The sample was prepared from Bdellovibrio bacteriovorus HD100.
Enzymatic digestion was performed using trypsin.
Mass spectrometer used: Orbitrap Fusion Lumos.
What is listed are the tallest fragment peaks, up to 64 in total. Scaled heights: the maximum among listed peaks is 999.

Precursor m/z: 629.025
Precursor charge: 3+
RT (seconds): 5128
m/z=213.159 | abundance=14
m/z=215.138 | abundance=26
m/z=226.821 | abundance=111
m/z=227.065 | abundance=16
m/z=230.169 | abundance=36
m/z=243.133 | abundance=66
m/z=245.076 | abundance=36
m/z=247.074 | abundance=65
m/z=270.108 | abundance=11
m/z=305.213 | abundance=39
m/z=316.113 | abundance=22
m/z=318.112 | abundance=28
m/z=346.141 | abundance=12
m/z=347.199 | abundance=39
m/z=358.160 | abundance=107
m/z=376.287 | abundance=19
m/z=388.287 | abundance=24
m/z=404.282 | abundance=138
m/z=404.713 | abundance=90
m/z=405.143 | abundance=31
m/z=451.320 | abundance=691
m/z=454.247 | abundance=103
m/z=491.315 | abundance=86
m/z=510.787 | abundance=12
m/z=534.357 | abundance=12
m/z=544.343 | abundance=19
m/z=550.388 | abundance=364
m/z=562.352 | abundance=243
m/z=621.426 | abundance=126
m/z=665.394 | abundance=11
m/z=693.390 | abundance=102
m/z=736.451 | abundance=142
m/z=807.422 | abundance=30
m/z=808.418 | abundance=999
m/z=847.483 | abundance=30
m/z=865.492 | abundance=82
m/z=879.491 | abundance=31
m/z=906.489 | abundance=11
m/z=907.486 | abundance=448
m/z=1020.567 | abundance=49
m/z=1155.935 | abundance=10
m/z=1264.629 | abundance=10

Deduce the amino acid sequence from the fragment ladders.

Precursor neutral mass is 1884.053 Da (m/z 629.025, charge state 3+).

Starting from water plus a proton (19.018), the y series reads from the C-terminus:
y1 451.320: +432.302 = K(+304.21)
y2 550.388: +99.068 = V
y3 621.426: +71.038 = A
y4 736.451: +115.025 = D
y5 865.492: +129.041 = E
From the last y ion to the intact peptide (MH+): 1019.57 = a gap, left open

b series, read from the N-terminus, starting from a proton (1.007):
b1 404.282: +403.275 = V with the terminal +304.21
b2 491.315: +87.033 = S
b3 562.352: +71.037 = A
b4 693.390: +131.038 = M
b5 808.418: +115.028 = D
b6 907.486: +99.068 = V
b7 1020.567: +113.081 = L/I
b9 1264.629: +244.062 = a gap that fits D + E (order open)
How far from the last b ion to MH+ minus water? 602.42 = a gap, left open

Peptide matched to the spectrum: [TMTpro]-VSAMDVLEDAVK[TMTpro], computed mass 1884.052 Da. The masses do not tell L from I, so that choice is not read from the ladders.

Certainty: confident, 99%
Fragment annotation: b5 = 808.418, y1 = 451.320, b6 = 907.486, y2 = 550.388, b3 = 562.352, y4 = 736.451, b1 = 404.282, y3 = 621.426, int LED = 358.160, b4 = 693.390, b2 = 491.315, y5 = 865.492, int LE = 243.133, int MD = 247.074, b7 = 1020.567, cleaved tag = 305.213, int ED = 245.076, a6 = 879.491, int SAMD = 405.143, y5-H2O = 847.483, int AMD = 318.112, int LE-CO = 215.138, int EDA = 316.113, b3-H2O = 544.343, a1 = 376.287, int ED-H2O = 227.065, int VL = 213.159, int MDV = 346.141, a3 = 534.357, a4 = 665.394, b9 = 1264.629